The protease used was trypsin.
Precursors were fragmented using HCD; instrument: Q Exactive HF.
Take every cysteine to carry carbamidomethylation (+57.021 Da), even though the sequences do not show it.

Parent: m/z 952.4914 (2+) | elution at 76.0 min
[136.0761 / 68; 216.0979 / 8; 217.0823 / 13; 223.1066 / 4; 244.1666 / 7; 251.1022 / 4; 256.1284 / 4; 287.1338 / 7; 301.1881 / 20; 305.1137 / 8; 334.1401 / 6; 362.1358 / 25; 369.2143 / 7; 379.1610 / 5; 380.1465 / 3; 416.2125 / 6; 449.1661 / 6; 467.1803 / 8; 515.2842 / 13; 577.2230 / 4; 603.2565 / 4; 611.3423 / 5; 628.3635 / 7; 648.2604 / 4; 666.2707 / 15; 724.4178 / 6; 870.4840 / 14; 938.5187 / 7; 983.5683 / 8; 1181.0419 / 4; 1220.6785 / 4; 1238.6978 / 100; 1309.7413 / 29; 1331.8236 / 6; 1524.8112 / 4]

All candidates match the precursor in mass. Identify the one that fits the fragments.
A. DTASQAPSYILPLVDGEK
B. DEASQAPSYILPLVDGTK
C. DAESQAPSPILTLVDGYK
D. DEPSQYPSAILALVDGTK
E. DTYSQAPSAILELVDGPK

Answer: E
b and y ion matches: 3 for A, 0 for B, 0 for C, 0 for D and 14 for E.

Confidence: 99%
Interpreted peaks: 1238.70 is y12, 136.08 is imm. Y, 1309.74 is y13, 362.14 is b3-H2O, 301.19 is y3, 666.27 is b6, 870.48 is y8, 217.08 is b2, 515.28 is y5, 216.10 is internal-SQ, 467.18 is b4, 983.57 is y9, 628.36 is y6, 369.21 is internal-PSAI, 287.13 is internal-SQA, 244.17 is y2, 449.17 is b4-H2O, 416.21 is y4, 611.34 is y6-NH3, 379.16 is internal-YSQ, 648.26 is b6-H2O, 251.10 is internal-YS, 223.11 is internal-YS-CO, 577.22 is b5-H2O, 1524.81 is y15, 256.13 is internal-APS, 1220.68 is y12-H2O, 380.15 is b3